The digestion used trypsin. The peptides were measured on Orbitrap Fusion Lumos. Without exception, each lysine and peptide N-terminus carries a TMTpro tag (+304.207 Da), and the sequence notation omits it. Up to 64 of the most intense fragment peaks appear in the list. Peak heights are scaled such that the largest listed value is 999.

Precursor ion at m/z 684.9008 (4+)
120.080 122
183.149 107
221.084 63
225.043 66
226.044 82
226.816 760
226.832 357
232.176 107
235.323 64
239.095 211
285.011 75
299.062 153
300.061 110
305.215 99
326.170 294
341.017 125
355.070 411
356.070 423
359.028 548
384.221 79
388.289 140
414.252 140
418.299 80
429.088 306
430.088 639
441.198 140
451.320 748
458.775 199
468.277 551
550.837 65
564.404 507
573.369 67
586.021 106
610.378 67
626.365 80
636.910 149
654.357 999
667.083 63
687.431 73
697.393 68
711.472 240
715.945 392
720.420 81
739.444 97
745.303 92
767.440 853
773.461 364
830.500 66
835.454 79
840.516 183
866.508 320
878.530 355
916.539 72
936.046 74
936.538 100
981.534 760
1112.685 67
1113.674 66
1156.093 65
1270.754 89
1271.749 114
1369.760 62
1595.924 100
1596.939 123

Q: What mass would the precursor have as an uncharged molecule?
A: It comes to 2735.574 Da, via (m/z − 1.00728) × 4.

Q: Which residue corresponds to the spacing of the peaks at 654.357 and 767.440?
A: Observed difference: 113.083. Matching residue: leucine or isoleucine (L/I). Residue mass: 113.084.

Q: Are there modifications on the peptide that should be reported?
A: No, nothing to report.

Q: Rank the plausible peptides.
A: YWLVDPLDGTKEFIK
Match probability: 99%

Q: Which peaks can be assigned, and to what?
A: 120.080 is Imm-F, 305.215 is tag ion, 326.170 is internal-DPL, 441.198 is internal-DPLD, 451.320 is y1+, 468.277 is b1+, 564.404 is y2+, 586.021 is y10+++, 626.365 is a2+, 636.910 is y5++, 654.357 is b2+, 687.431 is y6++, 711.472 is y3+, 715.945 is y7++, 720.420 is internal-GTKE, 739.444 is a3+, 767.440 is b3+, 773.461 is y8++, 840.516 is y4+, 866.508 is b4+, 878.530 is y10++, 916.539 is internal-PLDGTK, 936.046 is y11++, 981.534 is b5+

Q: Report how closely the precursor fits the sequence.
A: The computed m/z is 684.9003; the error is therefore +0.8 ppm.

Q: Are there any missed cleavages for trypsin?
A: 1, on the C-terminal side of K11.